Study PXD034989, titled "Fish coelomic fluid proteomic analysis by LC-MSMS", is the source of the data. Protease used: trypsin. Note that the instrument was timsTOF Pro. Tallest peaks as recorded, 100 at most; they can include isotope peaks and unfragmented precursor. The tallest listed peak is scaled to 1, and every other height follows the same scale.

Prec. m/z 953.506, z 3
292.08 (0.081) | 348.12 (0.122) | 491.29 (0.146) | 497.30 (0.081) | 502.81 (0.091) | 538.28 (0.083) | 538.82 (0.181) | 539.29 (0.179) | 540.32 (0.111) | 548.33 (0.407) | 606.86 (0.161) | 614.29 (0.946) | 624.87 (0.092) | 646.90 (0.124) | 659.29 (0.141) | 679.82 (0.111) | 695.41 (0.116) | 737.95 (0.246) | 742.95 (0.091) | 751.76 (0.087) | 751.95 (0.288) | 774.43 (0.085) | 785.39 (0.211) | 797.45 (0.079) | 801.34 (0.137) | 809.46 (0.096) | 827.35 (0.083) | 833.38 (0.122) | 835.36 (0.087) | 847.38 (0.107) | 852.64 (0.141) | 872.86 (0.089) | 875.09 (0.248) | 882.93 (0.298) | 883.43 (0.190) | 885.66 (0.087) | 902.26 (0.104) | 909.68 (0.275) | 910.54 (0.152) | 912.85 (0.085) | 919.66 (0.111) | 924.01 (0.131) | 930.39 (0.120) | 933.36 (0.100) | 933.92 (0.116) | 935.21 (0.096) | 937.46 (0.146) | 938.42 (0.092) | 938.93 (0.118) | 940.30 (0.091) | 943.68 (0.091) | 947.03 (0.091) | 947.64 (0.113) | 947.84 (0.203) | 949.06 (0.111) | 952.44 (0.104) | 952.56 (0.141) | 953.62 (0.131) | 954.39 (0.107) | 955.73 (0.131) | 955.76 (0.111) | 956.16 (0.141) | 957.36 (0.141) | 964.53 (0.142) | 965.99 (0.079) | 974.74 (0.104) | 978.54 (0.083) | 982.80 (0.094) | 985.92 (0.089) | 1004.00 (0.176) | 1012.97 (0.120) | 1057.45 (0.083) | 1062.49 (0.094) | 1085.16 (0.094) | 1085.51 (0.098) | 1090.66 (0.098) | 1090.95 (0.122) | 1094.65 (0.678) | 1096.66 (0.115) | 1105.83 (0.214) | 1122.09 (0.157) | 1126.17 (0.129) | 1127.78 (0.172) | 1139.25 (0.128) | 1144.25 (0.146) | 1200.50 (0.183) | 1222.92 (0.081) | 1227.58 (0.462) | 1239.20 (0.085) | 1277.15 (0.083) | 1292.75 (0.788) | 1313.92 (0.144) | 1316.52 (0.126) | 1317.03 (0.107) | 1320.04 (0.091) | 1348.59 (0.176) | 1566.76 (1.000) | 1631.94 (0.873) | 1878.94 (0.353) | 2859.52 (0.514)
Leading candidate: KTPVSGLNIALPTPIEPDTQGLENPEK
Assignment confidence: 90%
Modifications: none | Molecular formula: C126H208N32O43 | Theoretical neutral mass: 2857.5073 Da | Bond coverage: 9 of 26 | Neutral mass: 2857.496 Da
Annotated peaks: 491.29 is b(10)²⁺, 538.82 is b(11)-H2O²⁺, 614.29 is y(11)²⁺, 695.41 is b(14)²⁺, 742.95 is b(15)-H2O²⁺, 751.95 is b(15)²⁺, 797.45 is b(8), 882.93 is y(16)²⁺, 883.43 is y(16)²⁺ M+1, 910.54 is b(9), 947.84 is precursor-NH3³⁺, 964.53 is b(10)-NH3, 965.99 is y(18)-H2O²⁺, 1094.65 is b(11), 1122.09 is b(22)²⁺, 1227.58 is y(11), 1292.75 is b(13), 1566.76 is y(14), 1631.94 is b(16)